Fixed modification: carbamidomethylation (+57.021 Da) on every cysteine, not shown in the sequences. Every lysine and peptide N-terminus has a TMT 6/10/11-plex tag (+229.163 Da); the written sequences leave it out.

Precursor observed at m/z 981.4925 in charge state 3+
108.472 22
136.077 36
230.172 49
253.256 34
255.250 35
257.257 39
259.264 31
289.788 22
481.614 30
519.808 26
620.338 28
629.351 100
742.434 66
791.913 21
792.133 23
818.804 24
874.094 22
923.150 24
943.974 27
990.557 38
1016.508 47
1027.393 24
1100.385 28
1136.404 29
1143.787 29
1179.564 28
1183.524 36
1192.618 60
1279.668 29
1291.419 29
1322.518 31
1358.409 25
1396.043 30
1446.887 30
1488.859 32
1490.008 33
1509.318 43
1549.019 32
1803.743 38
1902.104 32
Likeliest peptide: QAAEICNYLDQSQSDASLVSAISSR
Assignment confidence: 90%
Modified residues: only the fixed ones
Chemical formula: C119[13C]4H201N34[15N]O46S
Calculated monoisotopic mass: 2941.4290 Da
Error: +9.1 ppm
Share of listed intensity explained: 33%
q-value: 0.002
Protein's organism: Mytilus galloprovincialis
Precursor neutral mass: 2941.456 Da
Fragment annotation:
620.338  y6
990.557  y10
1192.618  y12
629.351  b4
742.434  b5
1016.508  b7
1179.564  b8
136.077  Imm-Y
230.172  tag ion

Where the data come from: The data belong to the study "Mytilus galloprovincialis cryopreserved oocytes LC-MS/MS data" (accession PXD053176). Source species: Mytilus galloprovincialis. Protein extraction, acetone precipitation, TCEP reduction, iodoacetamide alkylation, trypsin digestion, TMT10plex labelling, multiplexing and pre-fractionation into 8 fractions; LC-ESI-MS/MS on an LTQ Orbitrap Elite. Sample details: material: oocytes; multiplexed conditions: seawater control, DMSO 1.5 M, ethylene glycol 1.5 M, each cryoprotectant with flash freezing or monitored slow freezing; fraction: 3. Enzymatic digestion was performed using trypsin. Mass spectrometer used: LTQ Orbitrap Elite.